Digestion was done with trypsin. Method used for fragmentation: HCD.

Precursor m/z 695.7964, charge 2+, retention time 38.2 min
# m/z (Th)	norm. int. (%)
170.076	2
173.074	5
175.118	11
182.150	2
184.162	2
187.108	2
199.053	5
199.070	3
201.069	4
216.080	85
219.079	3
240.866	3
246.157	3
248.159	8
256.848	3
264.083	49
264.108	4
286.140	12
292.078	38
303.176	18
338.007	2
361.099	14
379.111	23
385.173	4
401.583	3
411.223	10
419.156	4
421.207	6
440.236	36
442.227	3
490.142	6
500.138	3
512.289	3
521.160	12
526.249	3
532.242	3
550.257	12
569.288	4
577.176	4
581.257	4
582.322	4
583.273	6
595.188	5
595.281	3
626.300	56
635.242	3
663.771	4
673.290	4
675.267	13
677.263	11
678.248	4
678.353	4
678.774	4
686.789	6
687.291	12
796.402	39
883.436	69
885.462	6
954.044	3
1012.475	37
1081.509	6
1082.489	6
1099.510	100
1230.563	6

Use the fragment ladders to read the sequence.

The uncharged mass of the precursor at m/z 695.7964 (2+) is 1389.578 Da.

y ladder, read from the C-terminal end, beginning with water plus a proton (19.018):
y1 175.118: +156.100 = R
y2 246.157: +71.039 = A
y3 303.176: +57.019 = G
y4 440.236: +137.060 = H
y5 569.288: +129.052 = E
y6 626.300: +57.012 = G
y8 796.402: +170.102 = a gap consistent with A + V, or G + L/I
y9 883.436: +87.034 = S
y10 1012.475: +129.039 = E
y11 1099.510: +87.035 = S
y12 1230.563: +131.053 = M
From the final y ion to the whole peptide (MH+): 160.02 = C(+57.02)

Stepping through the b ions from the N-terminus, beginning from a proton (1.007):
b2 292.078: +291.071 = a gap consistent with C(+57.02) + M
b3 379.111: +87.033 = S
b5 595.188: +216.077 = a gap consistent with D + T, or E + S

These steps get as far as C[Carbamidomethyl]MSES[170.102]GEHGAR, leaving the gaps open.

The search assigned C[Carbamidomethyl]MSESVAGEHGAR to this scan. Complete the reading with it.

Gap 170.102 -> VA (170.106)
Total: 1389.577 Da calculated, 1389.578 Da from the precursor.

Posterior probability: 0.99
Peak annotations:
y1 175.118
internal SV 187.108
internal MS-H2O 201.069
internal MS 219.079
y2 246.157
a2 264.083
b2 292.078
y3 303.176
b3-H2O 361.099
b3 379.111
y4 440.236
y9^2+ 442.227
b4-H2O 490.142
y11^2+ 550.257
y5 569.288
b5-H2O 577.176
b5 595.188
y6 626.300
p-H2O^2+ 686.789
p-NH3^2+ 687.291
y8 796.402
y9 883.436
y10 1012.475
y11-H2O 1081.509
y11-NH3 1082.489
y11 1099.510
y12 1230.563